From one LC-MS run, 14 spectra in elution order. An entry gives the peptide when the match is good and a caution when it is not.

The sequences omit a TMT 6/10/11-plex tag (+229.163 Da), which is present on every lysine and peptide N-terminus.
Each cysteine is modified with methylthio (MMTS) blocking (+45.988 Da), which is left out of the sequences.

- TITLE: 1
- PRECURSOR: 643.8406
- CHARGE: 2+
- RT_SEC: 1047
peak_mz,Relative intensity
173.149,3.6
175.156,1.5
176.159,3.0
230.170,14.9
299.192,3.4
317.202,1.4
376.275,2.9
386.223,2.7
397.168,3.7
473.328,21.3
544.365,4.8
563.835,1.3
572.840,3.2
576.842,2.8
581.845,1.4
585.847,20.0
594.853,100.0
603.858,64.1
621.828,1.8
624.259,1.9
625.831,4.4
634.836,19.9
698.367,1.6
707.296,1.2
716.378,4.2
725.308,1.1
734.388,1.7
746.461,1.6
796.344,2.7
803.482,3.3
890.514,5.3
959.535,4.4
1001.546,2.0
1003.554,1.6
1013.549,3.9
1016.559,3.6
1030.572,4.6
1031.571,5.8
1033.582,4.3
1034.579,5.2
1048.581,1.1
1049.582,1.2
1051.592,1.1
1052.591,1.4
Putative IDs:
#1 S(+79.97)SGTTAPK (95%)
Fragment annotation:
594.853,precursor-98^2
473.328,y(2)
634.836,precursor-18^2
230.170,whole tag
890.514,y(7)
544.365,y(3)
716.378,b(6)-98
397.168,b(1)
803.482,y(6)
376.275,y(1)
796.344,b(6)-18
386.223,b(2)-98
624.259,b(4)-18
746.461,y(5)
725.308,b(5)-18

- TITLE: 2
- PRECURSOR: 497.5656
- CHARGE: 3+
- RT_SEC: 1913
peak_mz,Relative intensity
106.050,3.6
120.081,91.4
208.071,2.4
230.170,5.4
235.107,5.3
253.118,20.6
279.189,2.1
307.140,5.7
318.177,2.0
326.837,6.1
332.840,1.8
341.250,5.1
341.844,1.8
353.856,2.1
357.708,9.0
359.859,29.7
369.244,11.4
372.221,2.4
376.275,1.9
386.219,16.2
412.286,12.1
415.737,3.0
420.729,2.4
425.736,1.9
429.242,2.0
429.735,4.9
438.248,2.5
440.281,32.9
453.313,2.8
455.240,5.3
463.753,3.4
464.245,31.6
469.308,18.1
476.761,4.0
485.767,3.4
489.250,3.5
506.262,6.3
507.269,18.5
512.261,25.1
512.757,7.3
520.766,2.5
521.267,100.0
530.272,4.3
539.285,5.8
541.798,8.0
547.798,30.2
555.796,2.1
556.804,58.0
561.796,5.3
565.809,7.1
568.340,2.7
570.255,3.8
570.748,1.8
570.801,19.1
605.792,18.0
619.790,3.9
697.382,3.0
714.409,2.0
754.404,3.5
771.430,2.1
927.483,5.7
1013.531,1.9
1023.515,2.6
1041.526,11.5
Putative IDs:
#1 RAGAEGS(+79.97)SNVFS (55%)
#2 RAGAEGSS(+79.97)NVFS (40%)
Fragment annotation, assuming the first:
521.267,b(9)-98^2
120.081,imm(F)
440.281,b(2)-17
464.245,b(8)-98^2
253.118,y(2)
570.801,b(10)-98^2
386.219,b(6)^2
1041.526,b(9)-98
357.708,b(5)^2
927.483,b(8)-98
230.170,whole tag
235.107,y(2)-18
619.790,b(10)^2
570.255,b(9)^2
106.050,y(1)
754.404,b(6)-17
697.382,b(5)-17
568.340,b(4)-17
420.729,b(7)-98^2
771.430,b(6)
714.409,b(5)

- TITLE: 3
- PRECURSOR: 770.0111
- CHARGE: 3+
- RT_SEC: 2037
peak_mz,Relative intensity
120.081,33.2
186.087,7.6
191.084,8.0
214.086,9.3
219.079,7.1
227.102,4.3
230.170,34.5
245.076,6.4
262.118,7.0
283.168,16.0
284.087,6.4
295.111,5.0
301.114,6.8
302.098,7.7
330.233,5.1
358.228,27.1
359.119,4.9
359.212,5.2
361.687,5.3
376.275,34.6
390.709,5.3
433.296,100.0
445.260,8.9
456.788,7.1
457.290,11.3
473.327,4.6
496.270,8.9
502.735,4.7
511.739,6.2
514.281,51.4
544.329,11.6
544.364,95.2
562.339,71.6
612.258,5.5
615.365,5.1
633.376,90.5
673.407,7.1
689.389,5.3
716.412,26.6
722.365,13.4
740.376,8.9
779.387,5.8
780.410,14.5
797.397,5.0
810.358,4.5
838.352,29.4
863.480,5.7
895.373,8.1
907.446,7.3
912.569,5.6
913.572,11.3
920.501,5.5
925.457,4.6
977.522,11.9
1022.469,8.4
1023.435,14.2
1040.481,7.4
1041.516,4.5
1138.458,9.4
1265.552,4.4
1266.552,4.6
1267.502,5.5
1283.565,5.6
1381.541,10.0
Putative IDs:
#1 QSS(+79.97)PEGQDEGGFM(+15.99)AQ(+0.98)GK (90%)
Fragment annotation:
433.296,y(2)
633.376,y(4)
562.339,y(3)
514.281,b(3)-98
376.275,y(1)
230.170,whole tag
120.081,imm(F)
838.352,b(5)
358.228,b(1)
716.412,y(5)-64
780.410,y(5)
1023.435,b(7)
977.522,y(8)-64
544.329,y(3)-18
1381.541,b(11)
1138.458,b(8)
740.376,b(5)-98
445.260,b(2)
895.373,b(6)
191.084,internal M(+15.99)A-28
302.098,internal DEG
186.087,internal GQ
1040.481,b(8)-98
219.079,internal M(+15.99)A
262.118,internal GGF
301.114,internal GQD
284.087,internal DEG-18
245.076,internal DE
863.480,y(6)-64
1283.565,b(11)-98
920.501,y(7)-64
612.258,b(3)
1267.502,b(9)
390.709,y(5)^2
330.233,a(1)
615.365,y(4)-18
295.111,internal FM(+15.99)
797.397,b(6)-98
359.119,internal DEGG
925.457,b(7)-98
1041.516,y(8)
810.358,a(5)
227.102,internal PE

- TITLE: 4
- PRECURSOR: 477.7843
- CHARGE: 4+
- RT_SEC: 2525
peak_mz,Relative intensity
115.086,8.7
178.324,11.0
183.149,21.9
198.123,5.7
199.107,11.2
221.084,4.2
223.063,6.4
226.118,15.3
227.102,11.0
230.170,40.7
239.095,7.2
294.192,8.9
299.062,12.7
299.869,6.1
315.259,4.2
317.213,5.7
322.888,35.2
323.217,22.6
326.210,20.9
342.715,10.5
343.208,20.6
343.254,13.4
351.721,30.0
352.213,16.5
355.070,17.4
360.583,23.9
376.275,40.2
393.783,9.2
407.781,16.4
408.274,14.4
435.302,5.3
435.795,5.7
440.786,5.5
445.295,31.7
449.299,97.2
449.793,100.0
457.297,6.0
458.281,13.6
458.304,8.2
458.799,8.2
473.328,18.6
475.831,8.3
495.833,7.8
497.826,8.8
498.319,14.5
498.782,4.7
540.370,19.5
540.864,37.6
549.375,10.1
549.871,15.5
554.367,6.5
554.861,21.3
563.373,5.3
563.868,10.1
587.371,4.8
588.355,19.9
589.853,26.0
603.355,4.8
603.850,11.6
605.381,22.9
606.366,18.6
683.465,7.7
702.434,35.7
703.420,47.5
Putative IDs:
#1 LN(+0.98)KT(+79.97)PIPQTK (80%)
#2 LNKT(+79.97)PIPQTK at M+1 (5%)
Fragment annotation, assuming the first:
449.793,b(4)-98^2
230.170,whole tag
376.275,y(1)
702.434,y(4)
351.721,y(4)^2
605.381,y(3)
554.861,b(6)-98^2
343.208,y(4)-17^2
588.355,y(3)-17
498.319,b(5)-98^2
408.274,b(3)^2
458.281,b(2)
343.254,b(1)
603.850,b(6)^2
342.715,y(4)-18^2
294.192,y(3)-18^2
587.371,y(3)-18
498.782,b(4)^2
315.259,a(1)

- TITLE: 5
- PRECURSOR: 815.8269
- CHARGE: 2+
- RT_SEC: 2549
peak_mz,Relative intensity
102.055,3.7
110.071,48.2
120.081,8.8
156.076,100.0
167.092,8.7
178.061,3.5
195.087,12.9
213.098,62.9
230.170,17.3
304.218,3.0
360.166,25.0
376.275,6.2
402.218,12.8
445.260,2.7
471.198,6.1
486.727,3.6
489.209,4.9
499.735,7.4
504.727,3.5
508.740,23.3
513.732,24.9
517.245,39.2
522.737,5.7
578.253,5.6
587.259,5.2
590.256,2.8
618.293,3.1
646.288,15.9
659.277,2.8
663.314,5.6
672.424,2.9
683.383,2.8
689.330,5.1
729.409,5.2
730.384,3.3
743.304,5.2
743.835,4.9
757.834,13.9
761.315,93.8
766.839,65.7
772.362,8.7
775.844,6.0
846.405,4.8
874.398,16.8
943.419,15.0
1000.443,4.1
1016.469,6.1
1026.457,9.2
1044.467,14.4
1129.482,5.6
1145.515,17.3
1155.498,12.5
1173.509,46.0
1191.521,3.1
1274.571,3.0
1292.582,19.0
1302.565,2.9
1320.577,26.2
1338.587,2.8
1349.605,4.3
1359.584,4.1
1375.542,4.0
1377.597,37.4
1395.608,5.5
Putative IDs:
#1 GDDEDIS(+79.97)TEFGH (95%)
Fragment annotation:
156.076,y(1)
761.315,b(5)
766.839,precursor-98^2
213.098,y(2)
110.071,imm(H)
1173.509,b(9)-98
517.245,b(3)
1377.597,b(11)-98
1320.577,b(10)-98
360.166,y(3)
230.170,whole tag
874.398,b(6)
646.288,b(4)
943.419,b(7)-98
1044.467,b(8)-98
195.087,y(2)-18
402.218,b(2)
120.081,imm(F)
772.362,y(7)-98
471.198,y(4)-18
743.304,b(5)-18
489.209,y(4)
846.405,a(6)
102.055,imm(E)
618.293,a(4)
590.256,y(5)
659.277,y(6)-98

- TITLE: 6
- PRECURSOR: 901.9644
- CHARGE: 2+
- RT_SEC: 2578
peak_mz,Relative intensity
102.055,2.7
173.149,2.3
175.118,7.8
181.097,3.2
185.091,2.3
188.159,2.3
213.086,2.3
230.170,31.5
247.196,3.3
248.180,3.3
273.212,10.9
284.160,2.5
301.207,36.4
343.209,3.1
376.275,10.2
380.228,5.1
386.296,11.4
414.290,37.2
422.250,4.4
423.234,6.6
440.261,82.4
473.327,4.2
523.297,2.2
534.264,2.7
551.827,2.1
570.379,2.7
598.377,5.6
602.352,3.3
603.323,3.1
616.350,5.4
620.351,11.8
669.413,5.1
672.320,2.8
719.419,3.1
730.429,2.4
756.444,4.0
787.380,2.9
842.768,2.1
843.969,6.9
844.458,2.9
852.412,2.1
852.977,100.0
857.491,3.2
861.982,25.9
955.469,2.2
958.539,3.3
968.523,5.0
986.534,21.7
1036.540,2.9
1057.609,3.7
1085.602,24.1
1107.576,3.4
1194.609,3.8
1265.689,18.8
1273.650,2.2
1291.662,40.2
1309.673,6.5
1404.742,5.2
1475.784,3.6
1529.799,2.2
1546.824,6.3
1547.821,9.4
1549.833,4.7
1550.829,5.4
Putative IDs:
#1 ALPSASTQ(+0.98)VPT(+79.97)PPAR (90%)
Fragment annotation:
852.977,precursor-98^2
440.261,y(4)
1291.662,y(13)-98
414.290,b(2)
301.207,b(1)
230.170,whole tag
1085.602,b(9)
986.534,b(8)
1265.689,b(11)-98
620.351,y(6)-98
386.296,a(2)
273.212,a(1)
175.118,y(1)
423.234,y(4)-17
598.377,b(4)
1404.742,y(14)-98
669.413,b(5)
968.523,b(8)-18
422.250,y(4)-18
756.444,b(6)
1194.609,y(12)-98
1057.609,a(9)
1107.576,y(11)-98
958.539,a(8)
857.491,b(7)
719.419,y(7)-98
343.209,y(3)
1036.540,y(10)-98
570.379,a(4)
185.091,internal PS
523.297,y(5)-98

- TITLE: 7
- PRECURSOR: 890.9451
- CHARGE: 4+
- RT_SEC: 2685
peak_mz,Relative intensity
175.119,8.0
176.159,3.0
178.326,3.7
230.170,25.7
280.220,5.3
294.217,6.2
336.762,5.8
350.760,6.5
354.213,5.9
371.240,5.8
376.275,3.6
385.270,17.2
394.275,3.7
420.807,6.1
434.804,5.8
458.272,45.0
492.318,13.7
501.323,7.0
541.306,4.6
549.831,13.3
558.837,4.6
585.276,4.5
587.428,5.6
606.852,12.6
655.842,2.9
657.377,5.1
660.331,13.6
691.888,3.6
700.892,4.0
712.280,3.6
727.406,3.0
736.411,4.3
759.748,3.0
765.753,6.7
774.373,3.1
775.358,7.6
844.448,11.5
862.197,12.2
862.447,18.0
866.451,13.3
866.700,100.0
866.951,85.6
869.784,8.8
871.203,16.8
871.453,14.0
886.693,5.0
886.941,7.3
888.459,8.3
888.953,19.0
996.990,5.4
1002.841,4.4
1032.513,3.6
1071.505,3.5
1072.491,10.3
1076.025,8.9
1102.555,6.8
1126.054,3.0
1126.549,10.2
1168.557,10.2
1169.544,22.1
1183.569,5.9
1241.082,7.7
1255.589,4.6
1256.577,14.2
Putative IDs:
#1 KLS(+79.97)VDNN(+0.98)TSATDYKSPPAENSDSPVR (45%)
#2 KLS(+79.97)VDN(+0.98)NTSATDYKSPPAENSDSPVR (40%)
#3 something else (15%)
Fragment annotation, assuming the first:
458.272,y(4)
230.170,whole tag
385.270,b(3)-98^2
492.318,b(5)-98^2
660.331,y(6)
866.451,precursor-98^4
606.852,b(7)-98^2
844.448,b(12)-98^2
1168.557,y(11)
888.459,y(14)^2
175.119,y(1)
886.941,precursor-17^4 M+1
350.760,b(2)^2
294.217,b(1)^2
1183.569,y(20)^2
354.213,y(3)-17
371.240,y(3)
434.804,b(4)-98^2
587.428,b(1)
657.377,b(8)-98^2
886.693,precursor-17^4
541.306,b(5)^2
1255.589,y(12)
736.411,b(10)-98^2
700.892,b(9)-98^2
1071.505,y(10)
774.373,y(7)
1126.054,y(19)^2
655.842,b(7)^2

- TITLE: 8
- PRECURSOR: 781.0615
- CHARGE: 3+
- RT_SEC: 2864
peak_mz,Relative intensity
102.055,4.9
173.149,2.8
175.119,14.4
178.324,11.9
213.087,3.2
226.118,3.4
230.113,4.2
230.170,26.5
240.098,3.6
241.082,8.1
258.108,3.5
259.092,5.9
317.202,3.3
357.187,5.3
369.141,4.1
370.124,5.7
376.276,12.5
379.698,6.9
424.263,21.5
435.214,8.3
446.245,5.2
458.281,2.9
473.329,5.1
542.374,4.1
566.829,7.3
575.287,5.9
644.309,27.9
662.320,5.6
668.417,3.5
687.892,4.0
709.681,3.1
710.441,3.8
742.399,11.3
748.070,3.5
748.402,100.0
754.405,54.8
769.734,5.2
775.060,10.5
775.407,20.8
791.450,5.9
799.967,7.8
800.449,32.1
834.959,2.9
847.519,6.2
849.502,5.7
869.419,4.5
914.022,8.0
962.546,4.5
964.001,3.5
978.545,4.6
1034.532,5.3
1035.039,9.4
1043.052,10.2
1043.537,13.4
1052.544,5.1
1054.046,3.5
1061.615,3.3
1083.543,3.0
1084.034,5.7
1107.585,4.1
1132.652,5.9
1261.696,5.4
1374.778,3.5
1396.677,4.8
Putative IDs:
#1 SQ(+0.98)ES(+79.97)PQLEAVDLKSDR (90%)
Fragment annotation:
748.402,precursor-98^3
800.449,y(12)^2
644.309,b(4)-98
230.170,whole tag
424.263,y(5)^2
175.119,y(1)
775.060,precursor-18^3
1035.039,b(15)-98^2
241.082,internal Q(+0.98)E-18
566.829,y(8)^2
847.519,y(5)
259.092,internal Q(+0.98)E
791.450,y(12)-18^2
1132.652,y(8)
575.287,b(3)
1084.034,b(15)^2
1261.696,y(9)
446.245,b(2)
102.055,imm(E)
1396.677,b(11)-98
869.419,b(6)-98
962.546,y(6)
687.892,y(10)^2
964.001,y(15)-98^2
1374.778,y(10)
226.118,internal PQ
317.202,b(1)
1061.615,y(7)
834.959,y(13)-98^2

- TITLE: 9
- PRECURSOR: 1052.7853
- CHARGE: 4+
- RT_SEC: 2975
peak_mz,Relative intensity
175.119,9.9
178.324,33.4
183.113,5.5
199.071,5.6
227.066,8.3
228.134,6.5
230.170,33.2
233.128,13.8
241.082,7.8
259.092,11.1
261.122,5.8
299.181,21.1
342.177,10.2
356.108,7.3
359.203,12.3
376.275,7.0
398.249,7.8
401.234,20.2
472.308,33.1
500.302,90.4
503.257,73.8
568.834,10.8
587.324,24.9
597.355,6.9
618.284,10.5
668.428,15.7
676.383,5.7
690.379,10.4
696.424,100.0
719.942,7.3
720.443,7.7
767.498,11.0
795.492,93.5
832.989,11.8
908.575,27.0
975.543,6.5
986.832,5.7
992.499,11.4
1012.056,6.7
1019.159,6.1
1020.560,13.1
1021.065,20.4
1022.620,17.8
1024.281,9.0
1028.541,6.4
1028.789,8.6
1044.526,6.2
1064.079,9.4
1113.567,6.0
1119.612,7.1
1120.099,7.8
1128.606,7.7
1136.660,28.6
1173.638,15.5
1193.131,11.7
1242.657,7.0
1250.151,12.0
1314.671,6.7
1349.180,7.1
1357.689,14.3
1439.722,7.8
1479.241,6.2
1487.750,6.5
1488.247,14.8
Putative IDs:
#1 GNVPVVLNNPYSENEQS(+79.97)PASGKQSPTKN(+0.98)GSPSR (90%)
Fragment annotation:
696.424,b(5)
795.492,b(6)
500.302,b(3)
503.257,y(5)
230.170,whole tag
472.308,a(3)
1136.660,b(9)
908.575,b(7)
587.324,y(9)^2
1021.065,y(16)-17^2
401.234,b(2)
1022.620,b(8)
668.428,a(5)
1173.638,y(9)
1488.247,y(24)-98^2 M+1
1357.689,y(22)-98^2
233.128,internal PY-28
1020.560,y(16)-18^2
359.203,y(3)
767.498,a(6)
618.284,y(6)
342.177,y(3)-17
175.119,y(1)
1064.079,y(17)-98^2
1242.657,y(10)-18
597.355,b(4)
1487.750,y(24)-98^2
975.543,y(7)
228.134,internal LN
261.122,internal PY

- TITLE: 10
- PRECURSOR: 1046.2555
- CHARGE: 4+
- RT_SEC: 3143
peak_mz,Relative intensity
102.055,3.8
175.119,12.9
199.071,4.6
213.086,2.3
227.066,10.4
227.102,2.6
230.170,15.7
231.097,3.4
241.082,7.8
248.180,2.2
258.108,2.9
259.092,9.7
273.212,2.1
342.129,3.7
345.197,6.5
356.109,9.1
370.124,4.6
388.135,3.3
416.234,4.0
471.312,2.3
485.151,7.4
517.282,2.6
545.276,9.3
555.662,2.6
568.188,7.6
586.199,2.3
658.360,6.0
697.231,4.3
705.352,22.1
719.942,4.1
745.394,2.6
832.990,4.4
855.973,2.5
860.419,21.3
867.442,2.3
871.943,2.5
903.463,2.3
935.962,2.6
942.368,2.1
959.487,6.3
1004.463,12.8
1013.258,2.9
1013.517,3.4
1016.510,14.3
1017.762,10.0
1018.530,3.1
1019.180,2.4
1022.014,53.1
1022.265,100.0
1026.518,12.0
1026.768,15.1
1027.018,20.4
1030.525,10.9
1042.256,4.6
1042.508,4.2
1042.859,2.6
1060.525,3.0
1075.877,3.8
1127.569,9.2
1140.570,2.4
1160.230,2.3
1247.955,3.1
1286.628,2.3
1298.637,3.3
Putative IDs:
#1 N(+0.98)AEIS(+79.97)DVAPVEETRELSPEQSTAGKPSDGSSALDR (90%)
Fragment annotation:
705.352,y(7)
1027.018,b(17)-98^2
230.170,whole tag
1016.510,y(18)^2
175.119,y(1)
1004.463,y(10)
545.276,b(3)
345.197,b(1)
658.360,b(4)
416.234,b(2)
102.055,imm(E)
517.282,a(3)
745.394,y(13)^2
903.463,y(16)^2

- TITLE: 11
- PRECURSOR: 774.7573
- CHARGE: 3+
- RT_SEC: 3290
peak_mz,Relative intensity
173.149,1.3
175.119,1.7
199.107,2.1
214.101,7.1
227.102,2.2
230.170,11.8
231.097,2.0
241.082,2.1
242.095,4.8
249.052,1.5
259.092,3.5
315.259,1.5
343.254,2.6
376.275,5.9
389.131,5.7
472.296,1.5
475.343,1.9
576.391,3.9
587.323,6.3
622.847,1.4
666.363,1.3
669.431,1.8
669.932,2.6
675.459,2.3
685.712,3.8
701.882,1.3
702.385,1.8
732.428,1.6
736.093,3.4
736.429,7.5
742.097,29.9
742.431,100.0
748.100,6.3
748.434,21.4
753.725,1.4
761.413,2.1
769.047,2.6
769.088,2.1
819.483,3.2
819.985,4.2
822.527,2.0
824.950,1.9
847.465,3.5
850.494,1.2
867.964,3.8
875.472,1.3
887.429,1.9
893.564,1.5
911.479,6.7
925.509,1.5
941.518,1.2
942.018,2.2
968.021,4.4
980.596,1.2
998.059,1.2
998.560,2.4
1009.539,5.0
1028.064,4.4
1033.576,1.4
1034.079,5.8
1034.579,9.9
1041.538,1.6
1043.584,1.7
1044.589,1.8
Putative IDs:
#1 LEN(+0.98)SS(+79.97)GSKSAFVTVK (90%)
Fragment annotation:
742.097,precursor-98^3
230.170,whole tag
587.323,b(3)
376.275,y(1)
819.985,y(12)-98^2 M+1
576.391,y(3)
819.483,y(12)-98^2
669.932,y(8)^2 M+1
343.254,b(1)
675.459,y(4)
942.018,y(14)-98^2 M+1
769.088,precursor-17^3
822.527,y(5)
475.343,y(2)
824.950,y(11)^2
887.429,b(7)-98
702.385,b(10)-98^2 M+1
669.431,y(8)^2
893.564,y(6)
472.296,b(2)
315.259,a(1)
622.847,b(8)-98^2
875.472,b(13)-98^2
701.882,b(10)-98^2
666.363,b(9)-98^2
941.518,y(14)-98^2
980.596,y(7)

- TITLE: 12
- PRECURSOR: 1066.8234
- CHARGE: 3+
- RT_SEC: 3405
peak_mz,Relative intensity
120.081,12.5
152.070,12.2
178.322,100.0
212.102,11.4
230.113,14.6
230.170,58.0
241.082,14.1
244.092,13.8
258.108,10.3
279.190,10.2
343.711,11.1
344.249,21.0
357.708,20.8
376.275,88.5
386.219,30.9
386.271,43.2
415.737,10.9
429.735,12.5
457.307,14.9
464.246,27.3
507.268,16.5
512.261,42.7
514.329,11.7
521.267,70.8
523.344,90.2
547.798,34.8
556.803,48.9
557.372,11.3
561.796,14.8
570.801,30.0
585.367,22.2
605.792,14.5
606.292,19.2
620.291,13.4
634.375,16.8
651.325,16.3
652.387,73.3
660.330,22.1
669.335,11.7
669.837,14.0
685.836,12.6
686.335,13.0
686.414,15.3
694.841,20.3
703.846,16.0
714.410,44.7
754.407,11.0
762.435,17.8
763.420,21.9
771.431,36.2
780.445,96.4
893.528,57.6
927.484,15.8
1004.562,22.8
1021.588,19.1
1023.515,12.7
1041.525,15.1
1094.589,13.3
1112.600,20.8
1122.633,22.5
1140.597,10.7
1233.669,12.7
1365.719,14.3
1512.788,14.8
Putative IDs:
#1 RIEGGS(+79.97)S(+79.97)N(+0.98)VFSM(+15.99)FEQTQIQEFK at M+1 (35%)
#2 RIEGGSS(+79.97)NVFS(+79.97)M(+15.99)FEQTQIQEFK at M+2 (20%)
#3 RIEGGS(+79.97)SNVFS(+79.97)M(+15.99)FEQTQIQEFK at M+2 (15%)
#4 RIEGGS(+79.97)S(+79.97)NVFSM(+15.99)FEQTQIQEFK at M+2 (15%)
#5 something else (15%)
Fragment annotation, assuming the first:
780.445,y(4)
523.344,y(2)
376.275,y(1)
652.387,y(3)
230.170,whole tag
893.528,y(5)
386.271,b(1)
1004.562,y(6)-17
1122.633,y(7)
763.420,y(4)-17
1021.588,y(6)
762.435,y(4)-18
634.375,y(3)-18
244.092,internal EGG
1233.669,y(8)-17
120.081,imm(F)

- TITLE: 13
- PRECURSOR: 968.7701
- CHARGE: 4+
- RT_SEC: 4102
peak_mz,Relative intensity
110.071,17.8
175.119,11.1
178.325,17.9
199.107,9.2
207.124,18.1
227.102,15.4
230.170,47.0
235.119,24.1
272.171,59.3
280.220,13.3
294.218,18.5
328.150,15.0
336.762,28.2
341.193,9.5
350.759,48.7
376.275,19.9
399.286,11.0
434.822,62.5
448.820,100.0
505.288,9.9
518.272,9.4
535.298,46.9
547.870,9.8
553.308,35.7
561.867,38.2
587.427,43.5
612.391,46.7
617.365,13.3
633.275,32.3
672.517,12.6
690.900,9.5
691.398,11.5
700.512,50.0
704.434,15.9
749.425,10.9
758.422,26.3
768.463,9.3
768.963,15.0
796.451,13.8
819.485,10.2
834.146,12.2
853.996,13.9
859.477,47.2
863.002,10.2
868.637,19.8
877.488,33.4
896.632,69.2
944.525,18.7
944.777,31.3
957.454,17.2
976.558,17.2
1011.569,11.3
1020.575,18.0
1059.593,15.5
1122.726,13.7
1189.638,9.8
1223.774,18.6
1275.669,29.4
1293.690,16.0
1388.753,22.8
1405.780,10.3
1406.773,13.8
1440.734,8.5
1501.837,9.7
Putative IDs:
#1 KIPVPETPSQTSLDSPHLLSQSLPLNPPS(+79.97)PR at M+1 (98%)
Fragment annotation:
448.820,b(4)^2
896.632,b(4)
272.171,y(2)
700.512,b(2)
350.759,b(2)^2
859.477,y(8)-98
230.170,whole tag
535.298,y(5)-98
612.391,b(7)^2
587.427,b(1)
561.867,b(6)^2
633.275,y(5)
1275.669,y(24)-98^2
758.422,b(17)^3
235.119,internal PH
868.637,a(4)
1223.774,b(7)
294.218,b(1)^2
207.124,internal PH-28
110.071,imm(H)
957.454,y(8)
976.558,b(14)^2
704.434,b(9)^2
1059.593,y(10)-98
227.102,internal PE
328.150,internal PET
768.963,b(10)^2 M+1
853.996,b(12)-17^2
1122.726,b(6)
672.517,a(2)
1011.569,b(15)-17^2
175.119,y(1)
399.286,b(3)^2
341.193,y(3)-98
768.463,b(10)^2
199.107,internal TP

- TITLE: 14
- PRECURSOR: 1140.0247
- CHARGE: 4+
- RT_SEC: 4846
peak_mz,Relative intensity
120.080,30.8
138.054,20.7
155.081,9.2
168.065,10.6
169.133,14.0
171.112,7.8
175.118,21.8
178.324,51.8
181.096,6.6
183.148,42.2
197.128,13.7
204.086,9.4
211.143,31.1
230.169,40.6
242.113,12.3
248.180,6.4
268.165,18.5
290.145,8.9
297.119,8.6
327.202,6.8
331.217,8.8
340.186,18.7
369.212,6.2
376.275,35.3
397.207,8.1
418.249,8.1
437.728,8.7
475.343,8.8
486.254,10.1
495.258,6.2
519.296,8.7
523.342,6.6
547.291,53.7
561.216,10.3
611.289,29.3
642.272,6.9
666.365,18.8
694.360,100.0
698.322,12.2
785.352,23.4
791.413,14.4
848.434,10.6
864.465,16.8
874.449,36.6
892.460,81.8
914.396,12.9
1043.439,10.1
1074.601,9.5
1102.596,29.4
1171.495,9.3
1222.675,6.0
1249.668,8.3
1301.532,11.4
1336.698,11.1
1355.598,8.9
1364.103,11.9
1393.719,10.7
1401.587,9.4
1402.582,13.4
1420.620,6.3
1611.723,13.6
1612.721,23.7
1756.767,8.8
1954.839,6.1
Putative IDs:
#1 TSEFPTPLFSGPLEPVACGSVISEGS(+79.97)PLTEQEESSPSHDR at M+1 (65%)
#2 TSEFPTPLFSGPLEPVACGS(+79.97)VISEGSPLTEQEESSPSHDR at M+1 (20%)
#3 TSEFPTPLFSGPLEPVACGSVIS(+79.97)EGSPLTEQEESSPSHDR at M+1 (15%)
Fragment annotation, assuming the first:
694.360,b(4)
892.460,b(6)
547.291,b(3)
183.148,internal PL-28
230.169,whole tag
874.449,b(6)-18
211.143,internal PL
120.080,imm(F)
1102.596,b(8)
611.289,y(5)
1612.721,y(14) M+1
785.352,y(7)
175.118,y(1)
666.365,a(4)
340.186,internal PLE
268.165,internal GPL
864.465,a(6)
791.413,b(5)
169.133,internal PV-28
197.128,internal PV
1611.723,y(14)
1402.582,y(12) M+1
914.396,y(8)
242.113,internal SGP
698.322,y(6)
1336.698,b(10)
1393.719,b(11)
561.216,internal PVACGS
1043.439,y(9)
1074.601,a(8)
1401.587,y(12)
1171.495,y(10)
155.081,internal GP
290.145,y(2)
331.217,b(1)
519.296,a(3)
1249.668,b(9)
418.249,b(2)
397.207,internal GPLE
171.112,internal VA

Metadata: The sample was prepared from Mus musculus. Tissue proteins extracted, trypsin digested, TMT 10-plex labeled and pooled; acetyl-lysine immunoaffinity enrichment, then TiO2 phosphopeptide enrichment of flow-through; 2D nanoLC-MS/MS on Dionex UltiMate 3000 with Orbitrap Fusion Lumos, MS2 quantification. Sample details: strain: C57BL/6J; material: quadriceps muscle; extract: TiO2 phosphopeptide enrichment (acetyl-lysine flow-through); sex: female; mixed groups: young, aged, aged + Corylin, pooled reference. The enzyme used for digestion was trypsin. Data acquired on Orbitrap Fusion Lumos.